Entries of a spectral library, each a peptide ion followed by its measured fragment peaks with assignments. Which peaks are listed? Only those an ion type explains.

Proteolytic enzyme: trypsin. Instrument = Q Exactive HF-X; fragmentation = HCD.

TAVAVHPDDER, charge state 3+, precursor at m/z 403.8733
110.073 62 Imm-H
145.100 98 a2
155.083 7 b2-H2O
173.095 39 b2
175.122 18 y1
242.152 8 int(AVA)
304.165 63 y2
308.176 14 int(AVH)
316.141 11 y5^2
375.666 7 y6-H2O^2
384.673 30 y6^2
407.247 11 int(VAVH)
469.728 13 y8^2
519.261 22 y9^2
631.278 100 y5
768.339 14 y6
Probability correct: 99%

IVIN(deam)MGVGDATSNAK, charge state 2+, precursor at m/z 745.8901
129.104 23 y1-H2O
147.115 13 y1
185.168 83 a2
201.126 16 y2-NH3
213.163 100 b2
304.102 9 int(N(deam)MG)
360.164 15 int(IN(deam)M)
520.282 11 y5
591.321 20 y6
639.813 34 y13^2
763.368 56 y8
862.440 15 y9
919.460 68 y10
1050.499 16 y11
1165.532 54 y12
1278.617 28 y13
Probability correct: 99%